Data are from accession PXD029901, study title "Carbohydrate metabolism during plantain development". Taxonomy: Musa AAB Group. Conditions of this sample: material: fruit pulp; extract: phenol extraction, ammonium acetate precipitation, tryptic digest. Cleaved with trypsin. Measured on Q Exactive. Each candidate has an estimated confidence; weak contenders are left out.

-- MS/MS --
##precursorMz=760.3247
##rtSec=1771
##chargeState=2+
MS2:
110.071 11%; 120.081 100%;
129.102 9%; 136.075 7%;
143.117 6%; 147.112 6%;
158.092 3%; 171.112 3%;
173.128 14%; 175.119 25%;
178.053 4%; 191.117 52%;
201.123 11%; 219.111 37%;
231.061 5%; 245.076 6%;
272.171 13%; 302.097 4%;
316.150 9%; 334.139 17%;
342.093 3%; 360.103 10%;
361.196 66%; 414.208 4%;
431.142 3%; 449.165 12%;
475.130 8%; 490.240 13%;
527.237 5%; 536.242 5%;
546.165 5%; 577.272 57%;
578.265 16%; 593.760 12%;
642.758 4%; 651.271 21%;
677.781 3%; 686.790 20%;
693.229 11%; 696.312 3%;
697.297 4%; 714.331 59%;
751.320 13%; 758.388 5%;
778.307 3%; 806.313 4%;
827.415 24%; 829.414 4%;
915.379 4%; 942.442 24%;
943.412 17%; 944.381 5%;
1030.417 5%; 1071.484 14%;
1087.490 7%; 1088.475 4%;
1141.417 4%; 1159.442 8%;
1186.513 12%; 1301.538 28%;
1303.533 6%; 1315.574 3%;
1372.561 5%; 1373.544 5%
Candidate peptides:
1. FADDEDLHSEWR, probability 0.99
PTMs: none
Elemental formula: C66H90N18O24
Matched intensity: 81%
Cleavages seen: 11 of 11
Source protein: Alpha-1,4 glucan phosphorylase (GSMUA_145150.1, A0A804IYT3)
Location: 684-695
Precursor neutral mass: 1518.635 Da
Fragment ions: 120.081 is F immonium, 361.196 is y2, 714.331 is y5, 577.272 is y4, 191.117 is a2, 219.111 is b2, 1301.538 is y10, 175.119 is y1, 942.442 is y7, 827.415 is y6, 651.271 is y10++, 686.790 is y11++, 334.139 is b3, 1071.484 is y8, 490.240 is y3, 751.320 is precursor-H2O++, 593.760 is y9++, 449.165 is b4, 1186.513 is y9, 110.071 is H immonium, 693.229 is b6, 360.103 is internal-DDE, 1159.442 is b10, 475.130 is internal-DDED, 245.076 is internal-DE, 1372.561 is y11, 536.242 is y8++, 231.061 is internal-DD, 527.237 is y8-H2O++, 1030.417 is b9, 302.097 is internal-ADD, 414.208 is y6++, 806.313 is b7, 642.758 is y10-NH3++, 697.297 is y5-NH3, 158.092 is y1-NH3, 696.312 is y5-H2O, 677.781 is y11-H2O++, 431.142 is internal-ADDE, 342.093 is internal-DDE-H2O